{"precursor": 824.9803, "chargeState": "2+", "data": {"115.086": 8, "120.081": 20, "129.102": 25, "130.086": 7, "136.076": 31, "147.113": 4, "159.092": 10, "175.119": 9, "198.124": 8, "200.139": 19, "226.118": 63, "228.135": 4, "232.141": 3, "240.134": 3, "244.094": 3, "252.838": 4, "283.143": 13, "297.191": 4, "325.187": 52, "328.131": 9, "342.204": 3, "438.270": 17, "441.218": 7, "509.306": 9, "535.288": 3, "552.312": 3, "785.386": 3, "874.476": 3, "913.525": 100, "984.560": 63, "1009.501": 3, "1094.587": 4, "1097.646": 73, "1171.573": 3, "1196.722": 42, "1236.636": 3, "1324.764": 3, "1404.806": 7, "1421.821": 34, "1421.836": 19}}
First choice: NLPQVLAPVSWLVGR - 99%
PTMs: none
Elemental formula: C77H125N21O19
Matched intensity: 75%
Backbone bonds with an ion: 8 of 14
From protein: THAP4-like heme-binding domain-containing protein (NEMVEDRAFT_v1g186309, A7S6K2)
Species: Nematostella vectensis
Measured neutral mass: 1647.946 Da
Fragment annotation: 159.092 = immonium W | 175.119 = y1 | 198.124 = internal-PQ-CO | 200.139 = a2 | 226.118 = internal-PQ | 228.135 = b2 | 232.141 = y2 | 297.191 = a3 | 325.187 = b3 | 438.270 = internal-LPQV | 509.306 = internal-PQVLA | 535.288 = b5-NH3 | 552.312 = b5 | 913.525 = y8 | 984.560 = y9 | 1097.646 = y10 | 1196.722 = y11 | 1324.764 = y12 | 1404.806 = y13-NH3 | 1421.821 = y13

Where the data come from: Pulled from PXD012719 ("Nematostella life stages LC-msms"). Source organism: Nematostella vectensis. Eggs dejellied with cysteine; lysis in 8 M urea/ammonium bicarbonate, DTT/iodoacetamide, trypsin digestion, C18 StageTip desalting; nanoUHPLC 180-min gradient on 50 cm PepMap C18, Q Exactive Plus, data-dependent top-15 HCD. Protease used: trypsin. The software merged each recognised isotope cluster into one peak at charge 1.